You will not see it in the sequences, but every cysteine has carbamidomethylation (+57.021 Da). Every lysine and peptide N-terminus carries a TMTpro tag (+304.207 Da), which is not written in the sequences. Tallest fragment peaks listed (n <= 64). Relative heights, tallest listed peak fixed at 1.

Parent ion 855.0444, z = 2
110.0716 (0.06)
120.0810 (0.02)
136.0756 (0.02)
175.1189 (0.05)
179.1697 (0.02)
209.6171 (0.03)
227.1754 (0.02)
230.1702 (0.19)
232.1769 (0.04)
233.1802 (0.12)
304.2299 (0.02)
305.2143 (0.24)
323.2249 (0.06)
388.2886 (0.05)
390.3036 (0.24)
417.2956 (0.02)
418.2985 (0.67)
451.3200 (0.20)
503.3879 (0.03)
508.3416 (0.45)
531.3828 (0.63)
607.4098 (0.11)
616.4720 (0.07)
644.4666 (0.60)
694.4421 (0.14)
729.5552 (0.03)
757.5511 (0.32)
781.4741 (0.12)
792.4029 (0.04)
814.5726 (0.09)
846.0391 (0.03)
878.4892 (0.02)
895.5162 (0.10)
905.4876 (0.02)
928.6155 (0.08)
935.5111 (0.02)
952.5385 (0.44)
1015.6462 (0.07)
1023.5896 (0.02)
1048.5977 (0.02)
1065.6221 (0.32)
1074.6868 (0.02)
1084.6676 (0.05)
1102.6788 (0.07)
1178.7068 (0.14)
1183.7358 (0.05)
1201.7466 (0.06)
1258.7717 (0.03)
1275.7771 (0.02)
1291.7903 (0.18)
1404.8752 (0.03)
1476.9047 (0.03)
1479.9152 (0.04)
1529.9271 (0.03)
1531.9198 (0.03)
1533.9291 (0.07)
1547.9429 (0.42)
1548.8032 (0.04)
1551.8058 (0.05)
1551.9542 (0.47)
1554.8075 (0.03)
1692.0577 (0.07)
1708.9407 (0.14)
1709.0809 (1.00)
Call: LLIIGNSSVGK - 0.50 or ILIIGNSSVGK - 0.50
Neutral mass: 1708.074 Da
Interpreted peaks (first sequence):
int(LI) 227.1754
cleaved tag 305.2143
a1 390.3036
b1 418.2985
y1 451.3200
a2 503.3879
y2 508.3416
b2 531.3828
y3 607.4098
a3 616.4720
b3 644.4666
y4 694.4421
a4 729.5552
b4 757.5511
y5 781.4741
b5 814.5726
precursor-H2O^2+ 846.0391
y6-NH3 878.4892
y6 895.5162
b6 928.6155
y7-NH3 935.5111
y7 952.5385
b7 1015.6462
y8-NH3 1048.5977
y8 1065.6221
a8 1074.6868
b8-H2O 1084.6676
b8 1102.6788
y9 1178.7068
b9-H2O 1183.7358
b9 1201.7466
b10 1258.7717
y10 1291.7903
precursor 1709.0809

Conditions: The origin of the sample is Python bivittatus. Sample conditions: material: heart ventricle tissue; mixed: pooled feeding timepoints (TMT multiplex). The proteins had been digested by trypsin. Tandem mass spectra were obtained on Q Exactive HF-X. Multiply charged fragments may be listed at their singly charged m/z, since the data were charge-deconvoluted.